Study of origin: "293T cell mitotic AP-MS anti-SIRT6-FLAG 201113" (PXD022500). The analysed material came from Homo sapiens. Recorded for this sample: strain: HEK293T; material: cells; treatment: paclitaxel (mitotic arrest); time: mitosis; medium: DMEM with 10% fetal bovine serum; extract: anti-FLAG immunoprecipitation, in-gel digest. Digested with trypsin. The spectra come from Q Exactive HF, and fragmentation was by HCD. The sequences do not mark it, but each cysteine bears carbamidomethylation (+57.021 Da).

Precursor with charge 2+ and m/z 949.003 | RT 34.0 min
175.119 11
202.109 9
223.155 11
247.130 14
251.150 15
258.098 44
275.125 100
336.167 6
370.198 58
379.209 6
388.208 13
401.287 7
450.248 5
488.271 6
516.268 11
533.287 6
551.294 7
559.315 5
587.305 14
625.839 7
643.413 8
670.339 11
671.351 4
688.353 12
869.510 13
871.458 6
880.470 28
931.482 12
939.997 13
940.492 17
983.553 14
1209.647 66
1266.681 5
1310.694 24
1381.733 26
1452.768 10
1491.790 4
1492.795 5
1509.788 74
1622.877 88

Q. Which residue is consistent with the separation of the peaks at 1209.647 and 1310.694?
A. Between the peaks lies a gap of 101.047, matching threonine (T), for which the residue mass is 101.048.

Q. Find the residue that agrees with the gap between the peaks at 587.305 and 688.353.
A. The gap amounts to 101.048; the matching residue is threonine (T) at residue mass 101.048.

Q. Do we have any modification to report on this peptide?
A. No modifications to list.

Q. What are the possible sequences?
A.
#1 HHLGAATPENPEIELLR | almost certain, 99%

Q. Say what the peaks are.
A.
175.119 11 y1
202.109 9 ?
223.155 11 HL-CO internal
247.130 14 a2
251.150 15 HL internal
258.098 44 ?
275.125 100 b2
336.167 6 ?
370.198 58 b3-H2O
379.209 6 HLGA internal
388.208 13 b3
401.287 7 y3
450.248 5 ?
488.271 6 a5
516.268 11 b5
533.287 6 ?
551.294 7 ?
559.315 5 ?
587.305 14 b6
625.839 7 ?
643.413 8 y5
670.339 11 b7-H2O
671.351 4 ?
688.353 12 b7
869.510 13 y7
871.458 6 y16-H2O++
880.470 28 y16++
931.482 12 ?
939.997 13 prec-H2O++
940.492 17 prec-NH3++
983.553 14 y8
1209.647 66 y10
1266.681 5 ?
1310.694 24 y11
1381.733 26 y12
1452.768 10 y13
1491.790 4 y14-H2O
1492.795 5 y14-H2O 13C
1509.788 74 y14
1622.877 88 y15

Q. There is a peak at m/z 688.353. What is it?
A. The peak at m/z 688.353 is assigned to b7, which represents the first 7 residues (HHLGAAT), charge 1+.

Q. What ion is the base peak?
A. The peak at m/z 275.125 is b2: the first 2 residues (HH), charge 1+.